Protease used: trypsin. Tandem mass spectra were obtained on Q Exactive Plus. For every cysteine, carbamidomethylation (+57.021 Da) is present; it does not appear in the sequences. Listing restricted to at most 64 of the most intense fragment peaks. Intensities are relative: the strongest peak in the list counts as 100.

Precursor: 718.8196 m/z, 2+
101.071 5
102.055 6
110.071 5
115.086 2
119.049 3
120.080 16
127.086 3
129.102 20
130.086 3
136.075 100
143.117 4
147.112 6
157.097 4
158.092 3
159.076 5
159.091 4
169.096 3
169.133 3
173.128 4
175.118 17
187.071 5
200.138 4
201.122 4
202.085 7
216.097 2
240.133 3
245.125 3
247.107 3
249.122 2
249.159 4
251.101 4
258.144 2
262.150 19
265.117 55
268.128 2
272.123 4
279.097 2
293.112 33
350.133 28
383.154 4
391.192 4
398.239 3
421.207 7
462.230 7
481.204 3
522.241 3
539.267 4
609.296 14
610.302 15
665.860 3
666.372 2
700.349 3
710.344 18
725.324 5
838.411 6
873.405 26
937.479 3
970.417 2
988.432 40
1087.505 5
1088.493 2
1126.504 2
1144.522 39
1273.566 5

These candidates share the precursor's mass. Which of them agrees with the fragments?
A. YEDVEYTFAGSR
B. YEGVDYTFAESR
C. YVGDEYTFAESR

B

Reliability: secure, 99%
Fragment ions:
136.075 → Imm-Y
265.117 → a(2)
988.432 → y(8)
1144.522 → y(10)
293.112 → b(2)
350.133 → b(3)
873.405 → y(7)
129.102 → internal-GV-CO
262.150 → y(2)
710.344 → y(6)
175.118 → y(1)
120.080 → Imm-F
609.296 → y(5)
462.230 → y(4)
102.055 → Imm-E
159.076 → internal-EG-CO
187.071 → internal-EG
1273.566 → y(11)
1087.505 → y(9)
157.097 → internal-GV
251.101 → internal-DY-CO
272.123 → internal-GVD
391.192 → y(3)
245.125 → y(2)-NH3
158.092 → y(1)-NH3
970.417 → y(8)-H2O
1126.504 → y(10)-H2O
249.122 → internal-TF
279.097 → internal-DY